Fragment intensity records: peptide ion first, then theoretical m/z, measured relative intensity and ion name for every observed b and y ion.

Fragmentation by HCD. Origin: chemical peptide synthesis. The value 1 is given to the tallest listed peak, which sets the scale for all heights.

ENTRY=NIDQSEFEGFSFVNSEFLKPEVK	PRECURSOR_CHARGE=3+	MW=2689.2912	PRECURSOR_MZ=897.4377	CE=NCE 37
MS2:
147.113:0.11 [y1]
228.134:0.40 [b2]
246.181:0.34 [y2]
343.161:0.14 [b3]
375.224:0.06 [y3]
471.220:0.03 [b4]
472.277:1.00 [y4]
558.252:0.03 [b5]
600.372:0.29 [y5]
645.359:0.02 [y11^2]
687.294:0.03 [b6]
713.456:0.10 [y6]
762.409:0.04 [y13^2]
860.524:0.13 [y7]
989.567:0.05 [y8]
1020.427:0.02 [b9]
1076.599:0.09 [y9]
1190.642:0.18 [y10]
1289.710:0.09 [y11]
1436.778:0.05 [y12]
1523.810:0.09 [y13]
1727.900:0.03 [y15]
//

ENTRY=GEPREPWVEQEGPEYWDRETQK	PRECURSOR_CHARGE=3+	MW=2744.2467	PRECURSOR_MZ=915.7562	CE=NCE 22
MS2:
147.113:0.25 [y1]
187.071:0.08 [b2]
331.185:0.29 [y5^2]
376.219:0.24 [y3]
440.225:0.14 [b4]
563.270:0.17 [y8^2]
569.268:0.18 [b5]
661.363:0.32 [y5]
669.310:0.14 [b11^2]
676.318:0.20 [y10^2]
704.828:1.00 [y11^2]
769.350:0.16 [y12^2]
833.379:0.38 [y13^2]
852.400:0.22 [b7]
892.400:0.18 [b15^2]
897.900:0.24 [y14^2]
951.468:0.15 [b8]
1080.511:0.32 [b9]
1125.532:0.12 [y8]
1337.612:0.32 [b11]
1351.628:0.17 [y10]
//

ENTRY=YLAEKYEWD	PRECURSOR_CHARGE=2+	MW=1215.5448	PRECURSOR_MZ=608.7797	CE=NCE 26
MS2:
134.045:0.10 [y1]
277.155:0.37 [b2]
320.124:0.08 [y2]
348.192:0.06 [b3]
542.261:0.05 [b8^2]
605.329:0.05 [b5]
740.325:0.07 [y5]
869.368:0.14 [y6]
897.435:0.20 [b7]
940.405:1.00 [y7]
1053.489:0.14 [y8]
//

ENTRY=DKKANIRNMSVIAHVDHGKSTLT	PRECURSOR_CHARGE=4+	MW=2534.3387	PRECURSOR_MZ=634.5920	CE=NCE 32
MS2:
120.066:0.96 [y1]
233.150:0.32 [y2]
244.129:0.51 [b2]
372.206:0.18 [y7^2]
429.719:0.12 [y8^2]
443.261:0.11 [b4]
479.254:0.23 [y9^2]
526.956:0.28 [b14^3]
536.290:0.10 [b9^2]
547.783:0.16 [y10^2]
549.324:0.08 [y5]
559.979:0.17 [b15^3]
579.806:0.23 [b10^2]
583.302:0.11 [y11^2]
598.321:0.96 [b16^3]
606.346:0.89 [y6]
629.340:0.67 [b11^2]
644.007:0.08 [b17^3]
660.355:0.17 [y18^3]
685.882:0.47 [b12^2]
698.369:0.16 [y19^3]
705.713:0.25 [b19^3]
721.401:1.00 [b13^2]
722.048:0.50 [y20^3]
743.405:0.43 [y7]
764.746:0.56 [y21^3]
768.406:0.20 [b21^3]
789.930:0.17 [b14^2]
839.464:0.22 [b15^2]
858.432:0.44 [y8]
957.500:0.19 [y9]
//

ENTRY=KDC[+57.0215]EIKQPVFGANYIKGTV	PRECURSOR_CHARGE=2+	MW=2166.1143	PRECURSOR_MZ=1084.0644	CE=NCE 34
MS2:
244.129:0.19 [b2]
404.250:1.00 [y4]
517.334:0.19 [y5]
533.202:0.25 [b4]
646.286:0.70 [b5]
744.369:0.29 [b13^2]
774.381:0.47 [b6]
825.901:0.23 [b14^2]
902.440:0.57 [b7]
1265.689:0.24 [y12]
//

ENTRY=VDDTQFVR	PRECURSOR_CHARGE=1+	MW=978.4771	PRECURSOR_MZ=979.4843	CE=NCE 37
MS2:
175.119:0.67 [y1]
215.103:0.17 [b2]
274.187:0.10 [y2]
330.130:0.33 [b3]
421.256:0.12 [y3]
431.177:0.26 [b4]
549.314:0.12 [y4]
559.236:0.16 [b5]
650.362:1.00 [y5]
706.304:0.05 [b6]
765.389:0.56 [y6]
//

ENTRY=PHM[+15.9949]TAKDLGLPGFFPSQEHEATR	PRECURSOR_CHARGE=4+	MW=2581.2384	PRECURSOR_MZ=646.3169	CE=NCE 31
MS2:
175.119:0.04 [y1]
235.119:0.17 [b2]
276.167:0.01 [y2]
307.156:0.04 [y5^2]
347.204:0.05 [y3]
352.169:0.02 [y9^3]
382.154:0.04 [b3]
399.184:0.06 [b7^2]
435.707:0.02 [y7^2]
450.214:0.04 [y11^3]
455.726:0.08 [b8^2]
476.246:0.07 [y4]
479.223:0.02 [y8^2]
484.237:0.12 [b9^2]
501.572:0.95 [y13^3]
527.749:0.45 [y9^2]
539.267:0.03 [y14^3]
540.779:0.25 [b10^2]
554.239:0.05 [b5]
589.305:0.02 [b11^2]
601.283:0.24 [y10^2]
613.305:0.10 [y5]
614.307:0.04 [b17^3]
617.816:0.03 [b12^2]
634.311:0.02 [y17^3]
674.818:0.09 [y11^2]
682.334:0.05 [b6]
691.350:0.07 [b13^2]
703.328:0.21 [y12^2]
734.371:0.03 [y20^3]
742.348:0.07 [y6]
751.855:1.00 [y13^2]
764.884:0.03 [b14^2]
783.383:0.05 [y21^3]
797.361:0.05 [b7]
803.383:0.04 [b22^3]
808.397:0.03 [y14^2]
836.908:0.03 [y15^2]
870.406:0.04 [y7]
957.438:0.06 [y8]
967.467:0.06 [b9]
1054.491:0.41 [y9]
1080.551:0.14 [b10]
1201.560:0.05 [y10]
//

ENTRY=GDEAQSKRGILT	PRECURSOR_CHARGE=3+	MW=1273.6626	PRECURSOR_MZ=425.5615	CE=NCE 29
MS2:
120.066:0.52 [y1]
173.056:0.49 [b2]
233.150:0.13 [y2]
302.098:0.09 [b3]
373.135:0.03 [b4]
387.745:0.05 [y7^2]
451.775:0.15 [y8^2]
487.293:0.86 [y9^2]
521.767:0.05 [b10^2]
551.814:1.00 [y10^2]
559.356:0.05 [y5]
578.309:0.05 [b11^2]
609.328:0.13 [y11^2]
687.451:0.04 [y6]
774.483:0.20 [y7]
902.542:0.05 [y8]
//

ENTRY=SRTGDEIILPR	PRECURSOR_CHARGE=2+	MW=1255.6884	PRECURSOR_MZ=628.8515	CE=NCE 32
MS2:
175.119:0.39 [y1]
244.140:0.19 [b2]
272.172:0.46 [y2]
345.188:0.05 [b3]
380.185:0.04 [b7^2]
385.256:0.23 [y3]
402.210:0.03 [b4]
436.727:0.05 [b8^2]
498.340:0.21 [y4]
517.237:1.00 [b5]
585.336:0.06 [y10^2]
611.424:0.32 [y5]
646.279:0.27 [b6]
740.466:0.99 [y6]
759.363:0.36 [b7]
855.493:0.10 [y7]
872.447:0.48 [b8]
912.515:0.28 [y8]
985.531:0.49 [b9]
1013.563:0.55 [y9]
1082.584:0.08 [b10]
//

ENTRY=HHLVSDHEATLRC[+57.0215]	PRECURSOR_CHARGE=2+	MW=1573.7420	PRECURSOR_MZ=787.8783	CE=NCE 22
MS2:
275.125:0.87 [b2]
388.209:0.37 [b3]
487.278:0.18 [b4]
689.337:0.29 [b6]
698.858:0.33 [b12^2]
719.349:1.00 [y12^2]
886.420:0.25 [y7]
1088.479:0.30 [y9]
1187.547:0.30 [y10]
1300.631:0.53 [y11]
//

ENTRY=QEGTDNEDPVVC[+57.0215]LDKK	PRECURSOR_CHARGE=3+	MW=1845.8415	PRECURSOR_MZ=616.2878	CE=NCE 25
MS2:
147.113:0.06 [y1]
258.108:0.11 [b2]
275.208:0.24 [y2]
315.130:0.01 [b3]
332.178:0.05 [y5^2]
381.713:0.09 [y6^2]
390.235:0.04 [y3]
479.773:1.00 [y8^2]
503.319:0.02 [y4]
531.205:0.02 [b5]
537.287:0.25 [y9^2]
601.808:0.16 [y10^2]
645.247:0.05 [b6]
658.829:0.56 [y11^2]
663.349:0.23 [y5]
716.343:0.81 [y12^2]
762.418:0.37 [y6]
766.867:0.12 [y13^2]
795.377:0.85 [y14^2]
850.875:0.07 [b15^2]
859.899:0.10 [y15^2]
861.486:0.09 [y7]
889.317:0.14 [b8]
958.539:0.56 [y8]
1073.566:0.10 [y9]
1085.438:0.02 [b10]
//

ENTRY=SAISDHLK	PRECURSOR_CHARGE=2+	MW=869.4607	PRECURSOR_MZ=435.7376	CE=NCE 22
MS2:
147.113:0.07 [y1]
159.076:0.61 [b2]
260.197:0.05 [y2]
272.160:0.16 [b3]
300.161:0.01 [y5^2]
356.703:0.99 [y6^2]
359.193:0.03 [b4]
392.222:0.22 [y7^2]
397.256:0.07 [y3]
474.219:0.01 [b5]
512.283:0.10 [y4]
599.315:1.00 [y5]
611.278:0.04 [b6]
712.399:0.83 [y6]
724.362:0.04 [b7]
783.436:0.03 [y7]
//

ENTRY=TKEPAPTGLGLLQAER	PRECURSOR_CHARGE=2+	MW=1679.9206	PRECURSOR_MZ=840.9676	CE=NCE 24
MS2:
175.119:0.06 [y1]
230.150:0.36 [b2]
304.162:0.02 [y2]
359.193:0.71 [b3]
375.199:0.05 [y3]
456.245:0.01 [b4]
503.257:0.07 [y4]
527.282:0.29 [b5]
577.830:0.33 [y11^2]
613.349:0.05 [y12^2]
616.341:0.06 [y5]
661.875:1.00 [y13^2]
725.383:0.04 [b7]
726.396:0.40 [y14^2]
729.425:0.02 [y6]
786.447:0.21 [y7]
790.444:0.07 [y15^2]
895.488:0.05 [b9]
899.531:0.05 [y8]
956.552:0.11 [y9]
1057.600:0.03 [y10]
1065.594:0.01 [b11]
1154.653:0.59 [y11]
1178.678:0.02 [b12]
1225.690:0.06 [y12]
1322.743:0.96 [y13]
1451.785:0.18 [y14]
1506.816:0.02 [b15]
//

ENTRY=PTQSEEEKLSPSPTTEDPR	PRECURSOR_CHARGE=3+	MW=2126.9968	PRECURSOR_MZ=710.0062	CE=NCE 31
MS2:
175.119:0.03 [y1]
199.108:0.06 [b2]
272.172:1.00 [y2]
327.166:0.04 [b3]
387.199:0.01 [y3]
408.198:0.03 [y7^2]
414.198:0.02 [b4]
500.241:0.03 [y9^2]
516.241:0.01 [y4]
521.756:0.01 [b9^2]
543.241:0.02 [b5]
543.757:0.01 [y10^2]
565.272:0.02 [b10^2]
600.299:0.01 [y11^2]
613.799:0.01 [b11^2]
617.289:0.02 [y5]
657.315:0.01 [b12^2]
664.346:0.01 [y12^2]
672.284:0.02 [b6]
705.841:0.01 [b13^2]
718.337:0.02 [y6]
728.868:0.01 [y13^2]
756.365:0.01 [b14^2]
793.389:0.01 [y14^2]
801.326:0.03 [b7]
815.389:0.09 [y7]
857.910:0.01 [y15^2]
871.410:0.01 [b16^2]
901.426:0.03 [y16^2]
902.421:0.04 [y8]
928.923:0.09 [b17^2]
929.421:0.13 [b8]
965.455:0.03 [y17^2]
999.474:0.09 [y9]
1015.979:0.03 [y18^2]
1042.505:0.03 [b9]
1086.506:0.05 [y10]
1129.537:0.05 [b10]
1199.590:0.02 [y11]
1313.622:0.02 [b12]
//